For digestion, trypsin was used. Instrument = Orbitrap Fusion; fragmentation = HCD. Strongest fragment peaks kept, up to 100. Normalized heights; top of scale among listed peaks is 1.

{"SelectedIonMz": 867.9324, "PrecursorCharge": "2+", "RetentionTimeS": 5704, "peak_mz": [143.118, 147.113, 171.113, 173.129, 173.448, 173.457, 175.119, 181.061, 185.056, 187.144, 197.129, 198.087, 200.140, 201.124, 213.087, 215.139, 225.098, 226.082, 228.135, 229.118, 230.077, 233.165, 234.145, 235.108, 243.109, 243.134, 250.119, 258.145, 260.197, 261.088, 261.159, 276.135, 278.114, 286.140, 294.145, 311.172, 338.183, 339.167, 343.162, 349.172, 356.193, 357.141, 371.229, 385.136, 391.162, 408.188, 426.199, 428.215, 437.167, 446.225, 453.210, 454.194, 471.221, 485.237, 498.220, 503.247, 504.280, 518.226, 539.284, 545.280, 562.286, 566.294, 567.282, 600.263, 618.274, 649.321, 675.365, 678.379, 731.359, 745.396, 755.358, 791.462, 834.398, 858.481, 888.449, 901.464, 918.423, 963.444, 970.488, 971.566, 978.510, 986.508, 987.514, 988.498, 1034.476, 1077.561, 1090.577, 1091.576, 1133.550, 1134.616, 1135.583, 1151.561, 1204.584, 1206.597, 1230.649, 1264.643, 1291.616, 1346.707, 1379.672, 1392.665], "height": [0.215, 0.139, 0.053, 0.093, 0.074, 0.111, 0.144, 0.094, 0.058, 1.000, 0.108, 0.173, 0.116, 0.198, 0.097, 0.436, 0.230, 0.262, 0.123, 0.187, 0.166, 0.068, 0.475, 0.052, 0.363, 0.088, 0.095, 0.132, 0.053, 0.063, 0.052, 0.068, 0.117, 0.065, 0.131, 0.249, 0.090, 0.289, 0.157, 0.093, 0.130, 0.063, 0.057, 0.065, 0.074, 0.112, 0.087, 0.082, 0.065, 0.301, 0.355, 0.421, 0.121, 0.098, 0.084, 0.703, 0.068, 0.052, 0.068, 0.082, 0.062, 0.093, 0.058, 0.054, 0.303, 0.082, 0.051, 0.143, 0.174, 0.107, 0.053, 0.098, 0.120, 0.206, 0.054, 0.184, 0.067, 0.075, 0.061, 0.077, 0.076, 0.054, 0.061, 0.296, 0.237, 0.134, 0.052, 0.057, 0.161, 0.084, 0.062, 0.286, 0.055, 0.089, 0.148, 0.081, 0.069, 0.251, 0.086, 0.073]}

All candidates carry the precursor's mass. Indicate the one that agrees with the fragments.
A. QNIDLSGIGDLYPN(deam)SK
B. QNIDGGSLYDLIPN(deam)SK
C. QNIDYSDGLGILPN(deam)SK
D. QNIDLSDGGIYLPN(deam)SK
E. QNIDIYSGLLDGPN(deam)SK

Option E. Ion types: b and y; matched: 10 for A, 9 for B, 9 for C, 10 for D and 16 for E.

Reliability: almost certain, 99%
Labelled peaks:
int(GL-28): 143.118
y1: 147.113
int(GL): 171.113
int(NI-28): 200.140
int(ID-28): 201.124
int(PN(deam)): 213.087
b2-18: 225.098
b2-17: 226.082
int(NI): 228.135
int(ID): 229.118
y2: 234.145
b2: 243.109
int(SGL): 258.145
int(LDG): 286.140
b3-18: 338.183
b3-17: 339.167
int(NID): 343.162
y3: 349.172
b3: 356.193
int(GPN(deam)S): 357.141
int(SGLL): 371.229
int(DGPN(deam)): 385.136
y4-18: 428.215
y4: 446.225
b4-18: 453.210
b4-17: 454.194
b4: 471.221
y5-18: 485.237
y5: 503.247
b5-18: 566.294
b5-17: 567.282
y6-18: 600.263
y6: 618.274
y7: 731.359
b7: 834.398
y9: 901.464
y10-18: 970.488
y10: 988.498
y11-18: 1133.550
y11: 1151.561
y12: 1264.643
y13: 1379.672